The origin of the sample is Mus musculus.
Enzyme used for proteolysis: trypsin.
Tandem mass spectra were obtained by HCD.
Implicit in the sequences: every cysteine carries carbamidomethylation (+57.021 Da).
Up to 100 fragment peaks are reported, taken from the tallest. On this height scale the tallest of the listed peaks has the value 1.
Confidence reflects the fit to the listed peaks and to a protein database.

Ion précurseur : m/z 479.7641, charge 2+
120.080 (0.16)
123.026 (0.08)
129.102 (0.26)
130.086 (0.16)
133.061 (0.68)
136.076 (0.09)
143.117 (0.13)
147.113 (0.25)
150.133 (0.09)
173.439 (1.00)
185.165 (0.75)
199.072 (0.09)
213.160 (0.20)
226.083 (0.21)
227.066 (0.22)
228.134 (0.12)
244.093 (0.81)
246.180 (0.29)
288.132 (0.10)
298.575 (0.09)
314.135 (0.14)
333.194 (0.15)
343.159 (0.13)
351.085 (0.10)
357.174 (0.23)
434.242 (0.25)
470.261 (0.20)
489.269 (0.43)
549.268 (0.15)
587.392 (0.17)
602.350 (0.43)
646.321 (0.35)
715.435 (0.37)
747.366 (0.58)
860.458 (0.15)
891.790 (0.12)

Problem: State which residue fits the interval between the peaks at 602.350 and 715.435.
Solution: Observed 113.085, residue mass 113.084, matched to leucine or isoleucine (L/I).

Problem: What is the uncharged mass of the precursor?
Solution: In daltons, 957.514, from (m/z − 1.00728) × 2.

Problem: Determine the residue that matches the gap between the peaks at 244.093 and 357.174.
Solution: The separation is 113.081, consistent with leucine or isoleucine (L/I) at residue mass 113.084.

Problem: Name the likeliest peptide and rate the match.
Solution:
  DQLLNEVK: 99%

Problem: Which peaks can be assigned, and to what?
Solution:
y1: 147.11
y2: 246.18
y4: 489.27
y5: 602.35
y6: 715.44
b2: 244.09
b3: 357.17
b4: 470.26
y1-H2O: 129.10
y1-NH3: 130.09
b2-H2O: 226.08
b2-NH3: 227.07
int. NEV: 343.16

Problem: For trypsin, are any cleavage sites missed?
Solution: Zero.

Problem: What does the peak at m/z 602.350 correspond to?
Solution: m/z 602.350: y5, the last 5 residues (LNEVK), charge 1+.